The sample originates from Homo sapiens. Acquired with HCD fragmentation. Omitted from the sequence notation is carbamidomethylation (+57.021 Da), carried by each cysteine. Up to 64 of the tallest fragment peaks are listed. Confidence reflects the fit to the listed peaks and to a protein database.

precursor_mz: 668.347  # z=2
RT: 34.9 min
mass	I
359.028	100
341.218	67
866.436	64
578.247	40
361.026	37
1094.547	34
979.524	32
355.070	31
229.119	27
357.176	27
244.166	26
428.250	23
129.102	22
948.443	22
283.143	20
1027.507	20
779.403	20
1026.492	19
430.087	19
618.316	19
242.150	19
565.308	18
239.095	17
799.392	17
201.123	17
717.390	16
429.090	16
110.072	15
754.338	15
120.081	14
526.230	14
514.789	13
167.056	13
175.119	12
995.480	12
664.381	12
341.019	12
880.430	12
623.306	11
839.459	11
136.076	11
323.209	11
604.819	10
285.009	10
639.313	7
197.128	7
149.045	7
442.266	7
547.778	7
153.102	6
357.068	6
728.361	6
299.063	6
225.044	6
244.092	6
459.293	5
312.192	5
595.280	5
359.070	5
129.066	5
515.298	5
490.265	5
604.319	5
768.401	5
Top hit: GALDLSDVHSPPK
Probability correct: 99%
Monoisotopic mass: 1334.6830 Da
Bonds covered: 10 of 12
Explained peaks: 110.072 immonium H; 129.066 b2; 129.102 y1-H2O; 242.150 b3; 244.166 y2; 323.209 y3-H2O; 341.218 y3; 357.176 b4; 428.250 y4; 490.265 y9^2; 547.778 y10^2; 565.308 y5; 604.319 y11^2; 664.381 y6; 779.403 y7; 866.436 y8; 979.524 y9; 995.480 b10; 1094.547 y10